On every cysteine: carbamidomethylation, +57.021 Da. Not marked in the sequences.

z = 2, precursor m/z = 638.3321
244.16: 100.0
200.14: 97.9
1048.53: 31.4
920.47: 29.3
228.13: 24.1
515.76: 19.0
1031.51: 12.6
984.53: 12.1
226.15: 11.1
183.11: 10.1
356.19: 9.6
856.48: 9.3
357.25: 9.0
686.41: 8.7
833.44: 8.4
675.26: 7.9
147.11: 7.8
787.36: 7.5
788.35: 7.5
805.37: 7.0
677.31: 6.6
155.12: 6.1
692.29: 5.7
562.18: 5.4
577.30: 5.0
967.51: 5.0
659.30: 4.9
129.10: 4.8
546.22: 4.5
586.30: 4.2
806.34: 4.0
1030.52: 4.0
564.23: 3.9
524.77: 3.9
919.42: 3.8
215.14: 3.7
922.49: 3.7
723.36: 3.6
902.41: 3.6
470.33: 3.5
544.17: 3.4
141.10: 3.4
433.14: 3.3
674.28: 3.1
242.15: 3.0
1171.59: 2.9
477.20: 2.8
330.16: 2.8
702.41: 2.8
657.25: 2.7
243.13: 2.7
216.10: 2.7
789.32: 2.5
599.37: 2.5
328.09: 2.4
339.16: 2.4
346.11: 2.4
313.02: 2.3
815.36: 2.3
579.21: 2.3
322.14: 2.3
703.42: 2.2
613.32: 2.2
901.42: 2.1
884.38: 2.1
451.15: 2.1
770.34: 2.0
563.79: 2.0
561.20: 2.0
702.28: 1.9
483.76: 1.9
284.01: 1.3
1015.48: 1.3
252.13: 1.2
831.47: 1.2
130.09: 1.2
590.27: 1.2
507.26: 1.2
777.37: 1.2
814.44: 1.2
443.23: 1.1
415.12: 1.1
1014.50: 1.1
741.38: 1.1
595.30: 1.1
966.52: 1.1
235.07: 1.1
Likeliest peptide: NIQSM[+15.9949]SELIPK
Confidence: 99%
Elemental formula: C54H94N14O19S; Monoisotopic mass: 1274.6540 Da; Error: -3.4 ppm; Bond coverage: 9 of 10; Neutral mass: 1274.650 Da; Residues whose order the peaks leave open: N1-I2
Fragment matches: 147.11: y1; 244.16: y2; 357.25: y3; 470.33: y4; 599.37: y5; 686.41: y6; 833.44: y7; 920.47: y8; 1048.53: y9; 524.77: y9^2+; 228.13: b2; 356.19: b3; 443.23: b4; 919.42: b8; 129.10: y1-H2O; 130.09: y1-NH3; 226.15: y2-H2O; 856.48: y8-CH4SO; 984.53: y9-CH4SO; 1030.52: y9-H2O; 1031.51: y9-NH3; 515.76: y9-H2O^2+; 339.16: b3-NH3; 200.14: a2; 215.14: internal-EL-CO; 216.10: internal-QS; 235.07: internal-SM[+15.9949]; 242.15: internal-IQ; 243.13: internal-EL; 330.16: internal-SEL; 451.15: internal-SM[+15.9949]SE; 477.20: internal-M[+15.9949]SEL

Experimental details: Derived from Homo sapiens. Proteins were proteolysed with trypsin. Fragmentation was done with HCD.